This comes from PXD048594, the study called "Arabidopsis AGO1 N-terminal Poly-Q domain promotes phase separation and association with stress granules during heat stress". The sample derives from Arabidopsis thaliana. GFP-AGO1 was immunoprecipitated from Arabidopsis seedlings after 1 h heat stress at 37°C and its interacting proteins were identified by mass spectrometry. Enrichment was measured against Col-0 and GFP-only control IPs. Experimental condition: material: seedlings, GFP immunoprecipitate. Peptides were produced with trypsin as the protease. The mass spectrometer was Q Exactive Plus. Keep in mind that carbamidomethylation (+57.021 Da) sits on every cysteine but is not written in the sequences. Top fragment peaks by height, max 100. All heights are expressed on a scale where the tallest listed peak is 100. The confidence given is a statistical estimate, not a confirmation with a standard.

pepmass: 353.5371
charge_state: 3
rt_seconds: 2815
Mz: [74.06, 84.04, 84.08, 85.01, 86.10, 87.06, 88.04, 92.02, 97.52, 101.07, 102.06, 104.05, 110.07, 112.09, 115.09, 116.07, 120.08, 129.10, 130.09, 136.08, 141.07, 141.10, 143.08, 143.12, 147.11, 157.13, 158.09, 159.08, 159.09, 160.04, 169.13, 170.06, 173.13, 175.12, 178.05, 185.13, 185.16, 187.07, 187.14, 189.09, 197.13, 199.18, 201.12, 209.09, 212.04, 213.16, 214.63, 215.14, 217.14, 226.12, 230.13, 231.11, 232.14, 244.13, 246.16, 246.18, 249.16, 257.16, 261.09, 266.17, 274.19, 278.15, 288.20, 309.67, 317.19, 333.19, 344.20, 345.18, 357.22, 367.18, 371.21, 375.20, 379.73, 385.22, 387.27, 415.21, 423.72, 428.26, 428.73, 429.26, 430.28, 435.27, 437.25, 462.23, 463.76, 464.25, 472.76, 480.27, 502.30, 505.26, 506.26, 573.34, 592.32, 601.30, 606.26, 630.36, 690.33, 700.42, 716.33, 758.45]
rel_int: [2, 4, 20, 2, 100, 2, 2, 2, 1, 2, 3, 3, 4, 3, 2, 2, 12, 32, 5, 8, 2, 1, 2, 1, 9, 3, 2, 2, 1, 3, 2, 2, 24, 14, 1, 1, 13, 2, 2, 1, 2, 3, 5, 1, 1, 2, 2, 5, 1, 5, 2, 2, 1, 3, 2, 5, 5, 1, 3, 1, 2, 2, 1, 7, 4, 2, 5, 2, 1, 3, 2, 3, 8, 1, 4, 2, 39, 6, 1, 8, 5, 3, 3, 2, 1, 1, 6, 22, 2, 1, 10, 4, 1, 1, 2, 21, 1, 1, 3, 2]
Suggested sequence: VILDRETGR
Assignment confidence: 99%
Mods: none
Formula: C44H79N15O15
Monoisotopic mass: 1057.5880 Da
Bond coverage: 8 of 8
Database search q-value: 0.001
Measured neutral mass: 1057.589 Da
Labelled peaks: 86.10 -> imm. L/I, 423.72 -> y7++, 480.27 -> y8++, 175.12 -> y1, 185.16 -> a2, 309.67 -> y5++, 84.04 -> imm. E-H2O, 716.33 -> y6-NH3, 112.09 -> imm. R-NH3, 367.18 -> y6++, 102.06 -> imm. E, 74.06 -> imm. T, 158.09 -> y1-NH3, 88.04 -> imm. D, 213.16 -> b2, 462.23 -> y4, 415.21 -> y7-NH3++, 333.19 -> y3, 601.30 -> y5-NH3, 232.14 -> y2, 385.22 -> LDR internal